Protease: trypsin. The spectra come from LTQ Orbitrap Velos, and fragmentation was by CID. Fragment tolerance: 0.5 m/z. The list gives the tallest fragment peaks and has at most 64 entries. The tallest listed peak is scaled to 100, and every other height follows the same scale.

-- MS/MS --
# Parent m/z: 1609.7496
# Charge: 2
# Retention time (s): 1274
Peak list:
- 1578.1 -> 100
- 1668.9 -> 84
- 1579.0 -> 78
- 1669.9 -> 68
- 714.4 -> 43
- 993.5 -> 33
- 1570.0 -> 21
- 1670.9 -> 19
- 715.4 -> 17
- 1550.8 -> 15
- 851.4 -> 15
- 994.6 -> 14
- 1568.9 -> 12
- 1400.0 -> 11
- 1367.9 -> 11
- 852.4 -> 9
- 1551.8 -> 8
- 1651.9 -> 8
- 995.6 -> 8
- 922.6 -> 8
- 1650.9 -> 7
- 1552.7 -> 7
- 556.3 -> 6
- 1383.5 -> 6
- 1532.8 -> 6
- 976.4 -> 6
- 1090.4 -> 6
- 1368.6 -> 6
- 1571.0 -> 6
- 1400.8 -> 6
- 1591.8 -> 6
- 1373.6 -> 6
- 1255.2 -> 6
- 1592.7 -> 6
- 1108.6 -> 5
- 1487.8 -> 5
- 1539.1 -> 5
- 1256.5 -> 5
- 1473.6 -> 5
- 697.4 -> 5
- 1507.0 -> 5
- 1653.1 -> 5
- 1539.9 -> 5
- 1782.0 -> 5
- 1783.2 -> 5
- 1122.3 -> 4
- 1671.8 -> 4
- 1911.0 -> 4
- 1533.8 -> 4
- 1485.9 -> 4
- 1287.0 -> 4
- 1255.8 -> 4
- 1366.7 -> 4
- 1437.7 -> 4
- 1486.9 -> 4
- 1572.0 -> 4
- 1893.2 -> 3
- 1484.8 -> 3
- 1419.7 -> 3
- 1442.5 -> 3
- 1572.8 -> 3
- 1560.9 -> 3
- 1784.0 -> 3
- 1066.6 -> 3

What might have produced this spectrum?
AAMFPETLDEGM[Oxidation]QIPSTQFDAAHPTNVQR, almost certain, 98%

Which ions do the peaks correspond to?
y6 714.4, y7 851.4, y8 922.6, y9 993.5, y10 1108.6, y11 1255.8, y12 1383.5, y13 1484.8, y15 1668.9, y16 1782.0, y25 2+ 1400.0, b9 976.4, b13 1437.7, b14 1550.8, y6-NH3 697.4, y12-NH3 1366.7, y15-H2O 1650.9, b13-H2O 1419.7, b14-H2O 1532.8, y6 iso1 715.4, y7 iso1 852.4, y9 iso1 994.6, b14-H2O iso1 1533.8, b14 iso1 1551.8, y15 iso1 1669.9, y16 iso1 1783.2

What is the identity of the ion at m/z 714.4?
For m/z 714.4, the assignment is y6: the last 6 residues (PTNVQR), charge 1+.

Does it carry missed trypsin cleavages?
Zero missed sites.

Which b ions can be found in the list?
b9, b13 and b14.